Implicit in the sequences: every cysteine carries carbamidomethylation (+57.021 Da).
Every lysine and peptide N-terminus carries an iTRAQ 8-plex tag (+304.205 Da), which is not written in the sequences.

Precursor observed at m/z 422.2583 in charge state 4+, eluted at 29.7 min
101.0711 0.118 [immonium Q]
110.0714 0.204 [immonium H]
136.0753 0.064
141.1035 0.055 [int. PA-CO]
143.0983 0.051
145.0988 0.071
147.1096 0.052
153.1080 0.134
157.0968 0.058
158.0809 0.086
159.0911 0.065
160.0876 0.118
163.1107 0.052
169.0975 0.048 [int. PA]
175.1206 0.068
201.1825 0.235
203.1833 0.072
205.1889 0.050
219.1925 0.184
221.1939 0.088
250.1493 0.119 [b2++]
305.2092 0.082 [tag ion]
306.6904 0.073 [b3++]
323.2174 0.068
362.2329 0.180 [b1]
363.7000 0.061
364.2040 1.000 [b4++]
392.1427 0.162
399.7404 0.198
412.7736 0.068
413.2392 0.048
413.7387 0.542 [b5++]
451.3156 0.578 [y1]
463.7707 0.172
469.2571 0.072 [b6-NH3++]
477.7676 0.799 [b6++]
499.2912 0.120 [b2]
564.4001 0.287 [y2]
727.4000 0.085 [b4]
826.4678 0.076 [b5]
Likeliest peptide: GHLDVQPALK (prob. 99%)
Chemical formula: C62[13C]14H128N20[15N]2O20
Calculated mass: 1685.0086 Da
Explained intensity: 67%
Backbone bonds with an ion: 8 of 9
Observed mass: 1685.004 Da

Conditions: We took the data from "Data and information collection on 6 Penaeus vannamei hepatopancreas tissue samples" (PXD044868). Species sampled: Penaeus vannamei. Sample details: material: hepatopancreas; treatment: white spot syndrome virus infection; time: 12 h post infection. The proteins underwent trypsin digestion. The spectra were recorded on Q Exactive HF.